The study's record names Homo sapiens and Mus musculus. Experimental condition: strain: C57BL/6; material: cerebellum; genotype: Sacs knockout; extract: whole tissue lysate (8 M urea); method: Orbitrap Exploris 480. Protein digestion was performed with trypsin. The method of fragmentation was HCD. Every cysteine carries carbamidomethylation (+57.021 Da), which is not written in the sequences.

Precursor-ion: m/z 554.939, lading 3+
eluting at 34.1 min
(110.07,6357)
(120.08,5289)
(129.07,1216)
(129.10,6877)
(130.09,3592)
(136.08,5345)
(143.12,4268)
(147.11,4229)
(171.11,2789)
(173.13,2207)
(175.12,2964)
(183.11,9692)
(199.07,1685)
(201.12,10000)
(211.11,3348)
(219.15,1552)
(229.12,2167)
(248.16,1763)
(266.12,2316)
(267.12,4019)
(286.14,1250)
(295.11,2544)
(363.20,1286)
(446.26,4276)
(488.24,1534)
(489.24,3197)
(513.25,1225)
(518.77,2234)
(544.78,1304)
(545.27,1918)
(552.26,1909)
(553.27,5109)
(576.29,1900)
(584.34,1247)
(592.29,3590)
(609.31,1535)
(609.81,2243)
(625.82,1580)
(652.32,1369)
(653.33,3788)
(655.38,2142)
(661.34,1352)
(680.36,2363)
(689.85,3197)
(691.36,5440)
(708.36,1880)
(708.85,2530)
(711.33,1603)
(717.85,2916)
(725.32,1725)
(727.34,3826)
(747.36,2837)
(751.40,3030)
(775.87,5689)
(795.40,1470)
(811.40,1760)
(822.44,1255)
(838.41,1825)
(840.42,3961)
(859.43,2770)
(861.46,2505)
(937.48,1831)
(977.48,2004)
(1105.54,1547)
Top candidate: no peptide assigned